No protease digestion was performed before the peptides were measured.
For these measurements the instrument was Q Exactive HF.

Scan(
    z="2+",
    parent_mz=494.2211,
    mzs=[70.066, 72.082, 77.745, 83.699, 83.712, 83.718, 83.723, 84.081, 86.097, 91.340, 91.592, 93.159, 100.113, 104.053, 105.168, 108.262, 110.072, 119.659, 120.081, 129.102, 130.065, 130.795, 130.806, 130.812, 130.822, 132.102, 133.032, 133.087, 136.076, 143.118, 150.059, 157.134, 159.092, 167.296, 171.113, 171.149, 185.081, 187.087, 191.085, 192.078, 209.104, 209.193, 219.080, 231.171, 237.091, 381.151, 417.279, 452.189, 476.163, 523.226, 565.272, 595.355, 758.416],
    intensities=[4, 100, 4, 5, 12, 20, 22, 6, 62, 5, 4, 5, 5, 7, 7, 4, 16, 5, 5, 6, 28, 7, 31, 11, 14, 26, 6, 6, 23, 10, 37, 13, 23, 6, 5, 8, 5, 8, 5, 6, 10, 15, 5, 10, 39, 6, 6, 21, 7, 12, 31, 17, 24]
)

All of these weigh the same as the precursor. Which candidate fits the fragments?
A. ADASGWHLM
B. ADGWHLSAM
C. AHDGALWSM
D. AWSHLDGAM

Select C (AHDGALWSM).

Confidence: very high
Peak identities: Imm-L/I = 86.097; Imm-M = 104.053; Imm-H = 110.072; y1+ = 150.059; Imm-W = 159.092; b2+ = 209.104; y2-H2O+ = 219.080; y2+ = 237.091; b4+ = 381.151; b5+ = 452.189; b6+ = 565.272